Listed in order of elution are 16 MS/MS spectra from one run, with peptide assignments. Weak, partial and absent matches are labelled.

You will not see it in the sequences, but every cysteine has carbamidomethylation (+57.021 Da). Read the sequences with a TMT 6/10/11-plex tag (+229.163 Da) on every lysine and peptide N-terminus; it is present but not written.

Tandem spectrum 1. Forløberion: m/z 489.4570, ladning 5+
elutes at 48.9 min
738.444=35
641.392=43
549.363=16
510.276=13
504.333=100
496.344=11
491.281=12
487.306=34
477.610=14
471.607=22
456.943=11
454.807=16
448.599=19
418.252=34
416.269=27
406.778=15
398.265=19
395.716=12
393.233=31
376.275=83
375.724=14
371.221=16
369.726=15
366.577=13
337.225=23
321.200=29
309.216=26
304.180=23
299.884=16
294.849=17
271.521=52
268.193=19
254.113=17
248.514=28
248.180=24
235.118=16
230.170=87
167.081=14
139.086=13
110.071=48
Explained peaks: 110.071 is Imm-H, 230.170 is cleaved tag, 235.118 is int. PH, 248.514 is b2³⁺, 304.180 is b3³⁺, 321.200 is y3²⁺, 369.726 is y4²⁺, 376.275 is y1, 406.778 is b3-H3PO4²⁺, 418.252 is y5²⁺, 487.306 is y2-NH3, 504.333 is y2, 510.276 is y7-H3PO4²⁺, 549.363 is b6-H3PO4²⁺, 641.392 is y3, 738.444 is y4
First choice: KRS[Phospho]LATMDS[Phospho]PPHQK (confidence 90%); or KRSLAT[Phospho]MDS[Phospho]PPHQK (confidence 10%)
The site of the modification is ambiguous.
Source protein: Mediator of DNA damage checkpoint protein 1 (MDC1, Q14676)
Protein positions: 1812-1825
Taxon: Homo sapiens
Order not shown by the fragments: K1-R2, L4-S9

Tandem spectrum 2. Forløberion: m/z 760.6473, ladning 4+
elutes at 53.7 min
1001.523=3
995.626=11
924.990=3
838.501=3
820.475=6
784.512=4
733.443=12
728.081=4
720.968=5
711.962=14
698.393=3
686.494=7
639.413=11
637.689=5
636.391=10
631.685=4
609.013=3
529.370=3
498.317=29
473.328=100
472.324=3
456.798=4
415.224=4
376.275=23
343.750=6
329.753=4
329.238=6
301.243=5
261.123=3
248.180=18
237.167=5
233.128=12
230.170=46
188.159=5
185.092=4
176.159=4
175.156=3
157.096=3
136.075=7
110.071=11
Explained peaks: 110.071 is Imm-H, 136.075 is Imm-Y, 157.096 is int. SP-CO, 185.092 is int. SP, 230.170 is cleaved tag, 233.128 is int. PY-CO, 237.167 is y2²⁺, 261.123 is int. PY, 301.243 is a1, 329.238 is b1, 343.750 is b2²⁺, 376.275 is y1, 456.798 is b4²⁺, 473.328 is y2, 498.317 is b5-H3PO4²⁺, 636.391 is y3, 686.494 is b2, 733.443 is y4, 820.475 is y5, 924.990 is y15-H3PO4²⁺, 995.626 is b5-H3PO4
First choice: VKPET[Phospho]PPRQS[Phospho]HSGSISPYPK (confidence 35%); or VKPET[Phospho]PPRQSHS[Phospho]GSISPYPK (confidence 30%); or VKPET[Phospho]PPRQSHSGS[Phospho]ISPYPK (confidence 20%)
The site of the modification is ambiguous.
Source protein: Serine/arginine repetitive matrix protein 2 (SRRM2, Q9UQ35)
Protein positions: 979-998
Taxon: Homo sapiens

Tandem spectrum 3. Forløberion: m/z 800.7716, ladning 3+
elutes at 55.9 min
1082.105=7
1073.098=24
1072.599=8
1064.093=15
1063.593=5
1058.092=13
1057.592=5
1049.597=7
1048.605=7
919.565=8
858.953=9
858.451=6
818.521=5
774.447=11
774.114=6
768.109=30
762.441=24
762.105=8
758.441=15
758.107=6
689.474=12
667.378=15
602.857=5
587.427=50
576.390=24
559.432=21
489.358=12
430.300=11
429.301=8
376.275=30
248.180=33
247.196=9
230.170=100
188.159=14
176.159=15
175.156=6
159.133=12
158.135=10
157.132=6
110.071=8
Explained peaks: 230.170 is cleaved tag, 376.275 is y1, 489.358 is y2, 559.432 is a1, 576.390 is y3, 587.427 is b1, 602.857 is y8²⁺, 667.378 is y9²⁺, 689.474 is y4, 768.109 is precursor-H3PO4³⁺, 818.521 is y5, 858.451 is y13-H3PO4²⁺, 858.953 is y13-H3PO4²⁺ isotope, 919.565 is y6, 1048.605 is y7
First choice: KPS[Phospho]SEERETEISLK (confidence 50%); or KPSS[Phospho]EERETEISLK (confidence 50%)
The site of the modification is ambiguous.
Source protein: PC4 and SFRS1-interacting protein (PSIP1, O75475)
Protein positions: 511-524
Taxon: Homo sapiens

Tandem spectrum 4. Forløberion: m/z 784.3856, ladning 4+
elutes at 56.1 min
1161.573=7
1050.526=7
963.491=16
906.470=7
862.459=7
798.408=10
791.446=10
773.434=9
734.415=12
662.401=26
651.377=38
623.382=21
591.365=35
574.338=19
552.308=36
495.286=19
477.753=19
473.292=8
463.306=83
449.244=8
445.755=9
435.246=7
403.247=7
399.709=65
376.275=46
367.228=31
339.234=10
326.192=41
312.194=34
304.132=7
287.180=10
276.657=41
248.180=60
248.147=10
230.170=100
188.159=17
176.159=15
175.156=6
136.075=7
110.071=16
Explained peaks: 110.071 is Imm-H, 136.075 is Imm-Y, 230.170 is cleaved tag, 248.147 is b2²⁺, 276.657 is b3²⁺, 287.180 is y3-H2O²⁺, 304.132 is int. GVM[Oxidation], 326.192 is b4²⁺, 339.234 is a1, 367.228 is b1, 376.275 is y1, 399.709 is b5²⁺, 449.244 is b6²⁺, 463.306 is y2, 473.292 is int. KD, 477.753 is b7²⁺, 495.286 is b2, 552.308 is b3, 574.338 is y3-NH3, 591.365 is y3, 623.382 is a4, 651.377 is b4, 662.401 is y4, 734.415 is b5-CH4SO, 773.434 is y5-H2O, 791.446 is y5, 798.408 is b5, 906.470 is y6, 963.491 is y7
First choice: HQGVM[Oxidation]VGMGQKDS[Phospho]YVGDEAQSK (confidence 70%); or HQGVM[Oxidation]VGMGQKDSY[Phospho]VGDEAQSK (confidence 30%)
The site of the modification is ambiguous.

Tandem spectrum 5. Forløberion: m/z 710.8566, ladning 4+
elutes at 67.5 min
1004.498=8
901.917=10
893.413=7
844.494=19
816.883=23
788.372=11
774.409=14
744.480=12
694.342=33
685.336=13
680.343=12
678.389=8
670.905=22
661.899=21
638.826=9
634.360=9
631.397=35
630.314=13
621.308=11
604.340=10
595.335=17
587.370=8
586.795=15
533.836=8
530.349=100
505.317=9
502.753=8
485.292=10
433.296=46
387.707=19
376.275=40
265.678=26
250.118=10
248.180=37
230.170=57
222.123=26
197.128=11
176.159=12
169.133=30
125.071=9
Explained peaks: 169.133 is int. PV-CO, 197.128 is int. PV, 230.170 is cleaved tag, 265.678 is y3²⁺, 376.275 is y1, 387.707 is b4²⁺, 433.296 is y2, 502.753 is b6²⁺, 530.349 is y3, 586.795 is b8²⁺, 621.308 is b9-H2O²⁺, 630.314 is b9²⁺, 631.397 is y4, 685.336 is b10-H2O²⁺, 694.342 is b10²⁺, 744.480 is y5, 774.409 is b4, 788.372 is b12²⁺, 816.883 is b13²⁺, 901.917 is b15-H3PO4²⁺, 1004.498 is b6
First choice: SRWDETPASQMGGST[Phospho]PVLTPGK (confidence 80%); or SRWDETPASQMGGS[Phospho]TPVLTPGK (confidence 20%)
The site of the modification is ambiguous.
Source protein: Splicing factor 3B subunit 1 (SF3B1, O75533)
Protein positions: 336-357
Taxon: Homo sapiens

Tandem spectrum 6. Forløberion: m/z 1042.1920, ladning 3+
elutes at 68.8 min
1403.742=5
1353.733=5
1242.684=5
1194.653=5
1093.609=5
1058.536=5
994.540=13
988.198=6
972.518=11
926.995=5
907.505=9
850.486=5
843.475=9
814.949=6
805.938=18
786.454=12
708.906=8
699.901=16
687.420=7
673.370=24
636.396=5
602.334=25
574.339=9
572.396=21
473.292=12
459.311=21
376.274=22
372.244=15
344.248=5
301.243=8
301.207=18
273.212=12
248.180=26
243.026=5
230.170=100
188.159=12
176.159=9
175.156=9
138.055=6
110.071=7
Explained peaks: 230.170 is cleaved tag, 273.212 is a1, 301.207 is b1, 344.248 is a2, 372.244 is b2, 376.274 is y1, 459.311 is y2-CH4SO, 473.292 is b3, 572.396 is y3-CH4SO, 574.339 is a4, 602.334 is b4, 636.396 is y3, 673.370 is b5, 687.420 is y4-CH4SO, 699.901 is b10-H3PO4²⁺, 786.454 is b6, 805.938 is b12-H3PO4²⁺, 843.475 is b7, 850.486 is y5-CH4SO, 907.505 is y6-CH4SO, 972.518 is b8, 994.540 is y7-CH4SO, 1058.536 is y7, 1093.609 is y8-CH4SO, 1194.653 is y9-CH4SO
First choice: AATEALGEKS[Phospho]PDSATVSGYDIM[Oxidation]K (confidence 75%); or AATEALGEKSPDSAT[Phospho]VSGYDIM[Oxidation]K (confidence 10%); or AATEALGEKSPDS[Phospho]ATVSGYDIM[Oxidation]K (confidence 10%)
The site of the modification is ambiguous.
Source protein: Myosin phosphatase Rho-interacting protein (MPRIP, Q6WCQ1)
Protein positions: 968-990
Taxon: Homo sapiens

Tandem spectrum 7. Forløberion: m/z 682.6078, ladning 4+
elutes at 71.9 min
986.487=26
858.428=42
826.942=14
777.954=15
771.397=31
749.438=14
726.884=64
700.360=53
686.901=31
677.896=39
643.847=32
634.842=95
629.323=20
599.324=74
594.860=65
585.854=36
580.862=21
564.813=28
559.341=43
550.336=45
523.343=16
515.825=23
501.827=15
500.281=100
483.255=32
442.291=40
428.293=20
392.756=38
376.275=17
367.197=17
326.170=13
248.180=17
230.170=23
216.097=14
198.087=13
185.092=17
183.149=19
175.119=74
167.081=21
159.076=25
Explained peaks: 159.076 is int. SA, 167.081 is int. PS-H2O, 175.119 is y1, 185.092 is int. PS, 198.087 is int. SAG-H2O, 216.097 is int. SAG, 230.170 is cleaved tag, 326.170 is int. PLD, 392.756 is b3-H3PO4²⁺, 442.291 is b4-H3PO4²⁺, 483.255 is y4-NH3, 500.281 is y4, 515.825 is b5-H3PO4²⁺, 559.341 is b6-H3PO4²⁺, 564.813 is b5²⁺, 594.860 is b7-H3PO4²⁺, 599.324 is b6-H2O²⁺, 629.323 is y5, 634.842 is b7-H2O²⁺, 643.847 is b7²⁺, 686.901 is b9-H3PO4²⁺, 700.360 is y6, 726.884 is b9-H2O²⁺, 771.397 is y7, 826.942 is b11-H2O²⁺, 858.428 is y8, 986.487 is y10
First choice: KQS[Phospho]VFSAPSLSAGASAAEPLDR (confidence 99%)
Source protein: Inositol 1,4,5-trisphosphate-gated calcium channel ITPR3 (ITPR3, Q14573)
Protein positions: 932-953
Taxon: Homo sapiens
Order not shown by the fragments: K1-F5, S6-A7, P8-A12, G13-A14, P19-D21

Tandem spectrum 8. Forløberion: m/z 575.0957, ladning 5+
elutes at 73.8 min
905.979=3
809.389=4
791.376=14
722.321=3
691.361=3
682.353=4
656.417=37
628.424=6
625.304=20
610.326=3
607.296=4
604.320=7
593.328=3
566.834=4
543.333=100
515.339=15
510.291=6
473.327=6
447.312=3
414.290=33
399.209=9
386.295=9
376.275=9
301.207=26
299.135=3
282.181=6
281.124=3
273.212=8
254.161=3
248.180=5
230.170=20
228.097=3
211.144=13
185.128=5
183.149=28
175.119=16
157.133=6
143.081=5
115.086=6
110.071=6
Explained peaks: 110.071 is Imm-H, 115.086 is int. AA-CO, 143.081 is int. AA, 157.133 is int. LA-CO, 175.119 is y1, 183.149 is int. LP-CO, 185.128 is int. LA, 211.144 is int. LP, 230.170 is cleaved tag, 254.161 is int. PR, 273.212 is a1, 282.181 is int. PLA, 301.207 is b1, 386.295 is a2, 399.209 is y3, 414.290 is b2, 515.339 is a3, 543.333 is b3, 607.296 is y5-H2O, 625.304 is y5, 628.424 is a4, 656.417 is b4, 791.376 is y7-H3PO4
First choice: ALELPLAASSIPRPRT[Phospho]PS[Phospho]PESHR (confidence 45%); or ALELPLAAS[Phospho]SIPRPRTPS[Phospho]PESHR (confidence 10%); or ALELPLAASS[Phospho]IPRPRTPS[Phospho]PESHR (confidence 10%); or ALELPLAAS[Phospho]SIPRPRT[Phospho]PSPESHR (confidence 5%)
The site of the modification is ambiguous.

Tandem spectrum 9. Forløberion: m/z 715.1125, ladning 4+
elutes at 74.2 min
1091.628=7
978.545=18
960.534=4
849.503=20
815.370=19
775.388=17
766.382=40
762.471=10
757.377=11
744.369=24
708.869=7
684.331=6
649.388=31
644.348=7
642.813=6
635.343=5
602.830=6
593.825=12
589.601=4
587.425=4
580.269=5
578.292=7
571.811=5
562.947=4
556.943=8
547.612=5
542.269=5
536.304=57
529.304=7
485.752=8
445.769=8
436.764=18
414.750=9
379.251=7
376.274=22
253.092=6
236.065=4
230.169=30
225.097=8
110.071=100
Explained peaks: 110.071 is Imm-H, 225.097 is int. DH-CO, 230.169 is cleaved tag, 253.092 is int. DH, 376.274 is y1, 379.251 is b3-H3PO4²⁺, 436.764 is b4-H3PO4²⁺, 485.752 is b4²⁺, 529.304 is b6-H3PO4²⁺, 536.304 is y2, 578.292 is b6²⁺, 587.425 is b1, 589.601 is b11³⁺, 593.825 is b7-H3PO4²⁺, 642.813 is b7²⁺, 644.348 is b8-H3PO4²⁺, 649.388 is y3, 684.331 is b8-H2O²⁺, 708.869 is b9-H3PO4²⁺, 762.471 is y4, 766.382 is b10-H3PO4²⁺, 815.370 is b10²⁺, 849.503 is y5, 960.534 is y6-H2O, 978.545 is y6, 1091.628 is y7
First choice: KTS[Phospho]DANETEDHLESLICK (confidence 65%); or KT[Phospho]SDANETEDHLESLICK (confidence 35%)
The site of the modification is ambiguous.
Source protein: Nuclear cap-binding protein subunit 1 (NCBP1, Q09161)
Protein positions: 20-37
Taxon: Homo sapiens

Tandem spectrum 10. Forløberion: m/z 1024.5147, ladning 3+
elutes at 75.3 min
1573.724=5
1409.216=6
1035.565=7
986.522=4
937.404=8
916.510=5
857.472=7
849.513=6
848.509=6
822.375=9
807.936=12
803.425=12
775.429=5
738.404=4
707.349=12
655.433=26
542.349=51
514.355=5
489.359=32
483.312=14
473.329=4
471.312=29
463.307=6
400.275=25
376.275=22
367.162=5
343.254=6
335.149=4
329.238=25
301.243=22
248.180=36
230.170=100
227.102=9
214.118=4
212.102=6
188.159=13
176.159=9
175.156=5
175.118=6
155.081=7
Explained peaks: 155.081 is int. PG, 214.118 is int. AAA, 230.170 is cleaved tag, 301.243 is a1, 329.238 is b1, 376.275 is y1, 400.275 is b2, 471.312 is b3, 489.359 is y2, 514.355 is a4, 542.349 is b4, 655.433 is b5, 848.509 is y5, 849.513 is y5 isotope
First choice: VAAALPGMES[Phospho]TQDRSREDMIDIK (confidence 40%); or VAAALPGMESTQDRS[Phospho]REDMIDIK (confidence 25%); or VAAALPGMEST[Phospho]QDRSREDMIDIK (confidence 25%)
The site of the modification is ambiguous.
Source protein: Ras-related protein Rab-6A (RAB6A, P20340)
Protein positions: 170-192
Taxon: Homo sapiens

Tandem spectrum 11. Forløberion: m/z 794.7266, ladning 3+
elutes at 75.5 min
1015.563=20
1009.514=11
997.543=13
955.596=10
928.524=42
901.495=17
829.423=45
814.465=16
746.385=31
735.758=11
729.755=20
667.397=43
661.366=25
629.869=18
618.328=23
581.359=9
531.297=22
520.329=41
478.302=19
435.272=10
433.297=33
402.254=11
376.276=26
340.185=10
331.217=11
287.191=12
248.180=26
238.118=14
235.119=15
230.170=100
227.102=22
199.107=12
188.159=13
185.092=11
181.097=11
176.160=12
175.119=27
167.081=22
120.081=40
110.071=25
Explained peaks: 120.081 is Imm-F, 167.081 is int. PS-H2O, 181.097 is int. PT-H2O, 185.092 is int. PS, 199.107 is int. PT, 230.170 is cleaved tag, 331.217 is b1, 376.276 is y1, 402.254 is b2, 433.297 is y2, 520.329 is y3, 531.297 is b3, 618.328 is b4, 667.397 is y4, 746.385 is b5, 814.465 is y5, 829.423 is b6-H3PO4, 901.495 is y6
First choice: TAESQT[Phospho]PTPSATSFFSGK (confidence 85%); or TAESQTPT[Phospho]PSATSFFSGK (confidence 15%)
The site of the modification is ambiguous.
Source protein: Double-stranded RNA-specific adenosine deaminase (ADAR, P55265)
Protein positions: 596-613
Taxon: Homo sapiens
Order not shown by the fragments: T6-T12

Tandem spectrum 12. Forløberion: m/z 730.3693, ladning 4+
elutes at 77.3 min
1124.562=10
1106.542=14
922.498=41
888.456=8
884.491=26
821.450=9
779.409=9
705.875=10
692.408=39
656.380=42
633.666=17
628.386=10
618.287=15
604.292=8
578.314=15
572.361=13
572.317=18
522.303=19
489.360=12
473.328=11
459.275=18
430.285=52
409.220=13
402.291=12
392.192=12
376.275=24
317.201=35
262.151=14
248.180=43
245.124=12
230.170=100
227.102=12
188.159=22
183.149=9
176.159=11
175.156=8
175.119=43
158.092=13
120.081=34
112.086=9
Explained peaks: 112.086 is Imm-R-NH3, 120.081 is Imm-F, 158.092 is y1-NH3, 175.119 is y1, 227.102 is int. PE, 230.170 is cleaved tag, 245.124 is y2-NH3, 262.151 is y2, 317.201 is b1, 392.192 is y3-NH3, 402.291 is a2, 409.220 is y3, 430.285 is b2, 522.303 is y4, 572.317 is b11³⁺, 578.314 is b8²⁺, 628.386 is a4, 656.380 is b4, 692.408 is y6, 705.875 is precursor-H3PO4⁴⁺, 821.450 is y7, 884.491 is b6, 922.498 is y8, 1106.542 is y10-H3PO4
First choice: SLPELDRDKSDS[Phospho]DTEGLLFSR (confidence 60%); or SLPELDRDKS[Phospho]DSDTEGLLFSR (confidence 40%)
The site of the modification is ambiguous.
Source protein: Band 4.1-like protein 1 (EPB41L1, Q9H4G0)
Protein positions: 639-659
Taxon: Homo sapiens

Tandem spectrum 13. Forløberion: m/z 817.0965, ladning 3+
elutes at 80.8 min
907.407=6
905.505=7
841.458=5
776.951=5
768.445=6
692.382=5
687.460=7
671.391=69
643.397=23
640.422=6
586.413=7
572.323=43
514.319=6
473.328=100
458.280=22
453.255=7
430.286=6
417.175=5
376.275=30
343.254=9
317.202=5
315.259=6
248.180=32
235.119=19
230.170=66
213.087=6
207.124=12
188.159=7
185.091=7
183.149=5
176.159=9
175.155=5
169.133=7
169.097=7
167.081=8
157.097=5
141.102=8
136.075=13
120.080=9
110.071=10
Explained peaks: 110.071 is Imm-H, 136.075 is Imm-Y, 157.097 is int. PS-CO, 167.081 is int. PS-H2O, 185.091 is int. PS, 207.124 is int. PH-CO, 230.170 is cleaved tag, 235.119 is int. PH, 315.259 is a1, 343.254 is b1, 376.275 is y1, 430.286 is a2, 453.255 is b6²⁺, 458.280 is b2, 473.328 is y2, 572.323 is b3, 586.413 is y3, 643.397 is a4, 671.391 is b4, 687.460 is y4, 768.445 is b5, 905.505 is b6
First choice: LDNVPHT[Phospho]PSSYIETLPK (confidence 70%); or LDNVPHTPSSY[Phospho]IETLPK (confidence 20%)
The site of the modification is ambiguous.
Source protein: Nucleosome assembly protein 1-like 4 (NAP1L4, Q99733)
Protein positions: 45-61
Taxon: Homo sapiens

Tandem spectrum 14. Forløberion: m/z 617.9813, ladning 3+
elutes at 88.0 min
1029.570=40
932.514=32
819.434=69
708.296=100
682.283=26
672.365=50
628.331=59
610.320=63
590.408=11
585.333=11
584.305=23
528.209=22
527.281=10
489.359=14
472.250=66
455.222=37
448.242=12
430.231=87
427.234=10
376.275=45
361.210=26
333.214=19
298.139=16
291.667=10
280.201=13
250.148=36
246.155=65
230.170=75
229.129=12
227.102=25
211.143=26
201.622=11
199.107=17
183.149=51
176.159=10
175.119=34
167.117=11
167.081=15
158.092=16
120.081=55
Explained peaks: 120.081 is Imm-F, 158.092 is y1-NH3, 175.119 is y1, 183.149 is int. PL-CO, 199.107 is int. PT, 211.143 is int. PL, 227.102 is int. PE, 229.129 is y2-NH3, 230.170 is cleaved tag, 246.155 is y2, 298.139 is int. PEA, 333.214 is a1, 361.210 is b1, 430.231 is b2-H3PO4, 455.222 is y4-NH3, 472.250 is y4, 527.281 is b3-H3PO4, 528.209 is b2, 585.333 is y5, 628.331 is b4-H3PO4, 672.365 is y6, 708.296 is b4-H2O, 819.434 is y7, 932.514 is y8, 1029.570 is y9
First choice: MS[Phospho]PTPPLFSLPEAR (confidence 90%); or MSPT[Phospho]PPLFSLPEAR (confidence 10%)
The site of the modification is ambiguous.
Source protein: THO complex subunit 1 (THOC1, Q96FV9)
Protein positions: 1-14
Taxon: Homo sapiens
Order not shown by the fragments: P3-P5, P11-E12

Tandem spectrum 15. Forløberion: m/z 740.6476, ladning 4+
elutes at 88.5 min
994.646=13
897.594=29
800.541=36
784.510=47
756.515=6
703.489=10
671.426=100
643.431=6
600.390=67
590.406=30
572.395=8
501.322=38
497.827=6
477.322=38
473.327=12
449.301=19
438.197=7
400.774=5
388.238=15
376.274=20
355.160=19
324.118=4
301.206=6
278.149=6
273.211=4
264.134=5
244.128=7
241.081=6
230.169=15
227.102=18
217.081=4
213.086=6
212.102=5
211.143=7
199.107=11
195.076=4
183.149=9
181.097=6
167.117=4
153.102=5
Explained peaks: 183.149 is int. LP-CO, 199.107 is int. PE-CO, 211.143 is int. LP, 217.081 is int. SE, 227.102 is int. PE, 230.169 is cleaved tag, 273.211 is a1, 301.206 is b1, 355.160 is int. PEQ, 376.274 is y1, 388.238 is b2, 400.774 is y5²⁺, 449.301 is y6²⁺, 473.327 is a3, 477.322 is y2, 497.827 is y7²⁺, 501.322 is b3, 572.395 is y3-H2O, 590.406 is y3, 600.390 is b4, 643.431 is a5, 671.426 is b5, 703.489 is y4, 756.515 is a6, 784.510 is b6, 800.541 is y5, 897.594 is y6, 994.646 is y7
First choice: ASLVALPEQTASEEET[Phospho]PPPLLTK (confidence 45%); or ASLVALPEQT[Phospho]ASEEETPPPLLTK (confidence 25%); or ASLVALPEQTAS[Phospho]EEETPPPLLTK (confidence 25%)
The site of the modification is ambiguous.
Source protein: Apoptotic chromatin condensation inducer in the nucleus (ACIN1, Q9UKV3)
Protein positions: 399-421
Taxon: Homo sapiens

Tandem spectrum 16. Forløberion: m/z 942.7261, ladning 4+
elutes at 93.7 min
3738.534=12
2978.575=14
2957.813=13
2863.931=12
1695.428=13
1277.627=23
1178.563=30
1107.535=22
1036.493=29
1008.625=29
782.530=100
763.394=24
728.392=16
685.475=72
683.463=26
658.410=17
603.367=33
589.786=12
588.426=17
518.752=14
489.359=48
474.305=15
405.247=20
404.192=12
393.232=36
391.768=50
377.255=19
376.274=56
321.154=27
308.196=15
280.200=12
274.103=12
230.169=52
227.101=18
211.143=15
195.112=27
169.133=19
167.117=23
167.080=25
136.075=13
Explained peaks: 136.075 is Imm-Y, 167.117 is int. PP-CO, 195.112 is int. PP, 211.143 is int. PL, 227.101 is int. PE, 230.169 is cleaved tag, 274.103 is int. SAD, 308.196 is int. PPL, 376.274 is y1, 391.768 is y5²⁺, 393.232 is b1, 405.247 is int. PPPL, 489.359 is y2, 588.426 is y3, 603.367 is b3, 658.410 is y10²⁺, 685.475 is y4, 763.394 is b4, 782.530 is y5, 1008.625 is y7, 1036.493 is b7, 1107.535 is b8, 1178.563 is b9, 1277.627 is b10
First choice: YPLCSADAAVSTT[Phospho]PPGS[Phospho]PPPPPPLPEPPVLK (confidence 50%); or YPLCSADAAVST[Phospho]TPPGS[Phospho]PPPPPPLPEPPVLK (confidence 10%); or YPLCSADAAVS[Phospho]TTPPGS[Phospho]PPPPPPLPEPPVLK (confidence 10%); or YPLCSADAAVST[Phospho]T[Phospho]PPGSPPPPPPLPEPPVLK (confidence 10%)
The site of the modification is ambiguous.

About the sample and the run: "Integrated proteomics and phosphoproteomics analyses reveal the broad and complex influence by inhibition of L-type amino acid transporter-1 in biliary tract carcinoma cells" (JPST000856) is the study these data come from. Species of origin: Homo sapiens. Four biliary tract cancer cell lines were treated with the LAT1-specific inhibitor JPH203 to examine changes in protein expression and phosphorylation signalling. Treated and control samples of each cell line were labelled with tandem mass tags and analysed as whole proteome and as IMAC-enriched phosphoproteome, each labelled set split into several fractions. Recorded for this sample: strain: KKU-213; material: biliary tract cancer cells; extract: IMAC phosphopeptide enrichment. Digestion protease: trypsin. The measurements were made on Q Exactive.